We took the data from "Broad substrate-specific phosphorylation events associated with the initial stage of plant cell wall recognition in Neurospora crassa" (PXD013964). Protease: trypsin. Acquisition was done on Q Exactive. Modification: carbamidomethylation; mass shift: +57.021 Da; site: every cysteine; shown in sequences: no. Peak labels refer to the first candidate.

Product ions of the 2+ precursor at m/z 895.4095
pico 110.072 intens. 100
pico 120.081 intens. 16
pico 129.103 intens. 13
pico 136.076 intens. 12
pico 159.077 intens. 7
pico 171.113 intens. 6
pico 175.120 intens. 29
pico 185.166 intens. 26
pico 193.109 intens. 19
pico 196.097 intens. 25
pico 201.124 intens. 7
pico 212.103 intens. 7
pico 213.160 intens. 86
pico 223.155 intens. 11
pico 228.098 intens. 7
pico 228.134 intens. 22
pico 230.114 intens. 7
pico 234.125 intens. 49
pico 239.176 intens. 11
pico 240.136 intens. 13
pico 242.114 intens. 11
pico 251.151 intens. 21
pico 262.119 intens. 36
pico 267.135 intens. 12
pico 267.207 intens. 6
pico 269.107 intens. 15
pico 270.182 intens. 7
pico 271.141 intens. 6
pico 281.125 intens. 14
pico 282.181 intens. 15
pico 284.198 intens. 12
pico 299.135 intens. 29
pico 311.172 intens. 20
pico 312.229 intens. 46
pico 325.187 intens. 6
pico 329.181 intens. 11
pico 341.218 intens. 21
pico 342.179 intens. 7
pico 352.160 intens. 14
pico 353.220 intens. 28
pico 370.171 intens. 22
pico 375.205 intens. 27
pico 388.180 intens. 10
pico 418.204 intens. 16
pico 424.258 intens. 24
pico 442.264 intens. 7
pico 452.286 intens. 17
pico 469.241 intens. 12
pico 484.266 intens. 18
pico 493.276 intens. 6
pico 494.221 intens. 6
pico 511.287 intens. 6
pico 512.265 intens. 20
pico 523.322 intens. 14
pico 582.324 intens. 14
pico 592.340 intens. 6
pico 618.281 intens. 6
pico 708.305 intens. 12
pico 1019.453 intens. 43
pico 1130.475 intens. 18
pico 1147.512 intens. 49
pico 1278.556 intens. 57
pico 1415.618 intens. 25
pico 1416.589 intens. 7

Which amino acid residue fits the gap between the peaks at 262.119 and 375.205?
Taking the difference yields 113.086, in agreement with leucine or isoleucine (L/I), residue mass 113.084.

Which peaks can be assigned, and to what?
110.072 is Imm-H; 1278.556 is y11; 234.125 is a2; 1147.512 is y10; 1019.453 is y9; 262.119 is b2; 175.120 is y1; 375.205 is b3; 1415.618 is y12; 251.151 is internal-LH; 512.265 is b4; 1130.475 is y10-NH3; 484.266 is a4; 418.204 is y3; 120.081 is Imm-F; 269.107 is internal-HM; 708.305 is y12^2; 223.155 is internal-LH-CO; 159.077 is internal-GT; 618.281 is y5

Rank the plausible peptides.
NFLHMQGGTWAENER, probability 99%

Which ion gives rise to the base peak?
m/z 110.072 represents Imm-H, namely the immonium ion of histidine.

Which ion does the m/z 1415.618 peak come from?
The peak at m/z 1415.618 is the ion y12, which here means the last 12 residues (HMQGGTWAENER), charge 1+.

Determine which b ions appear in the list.
b2, b3 and b4.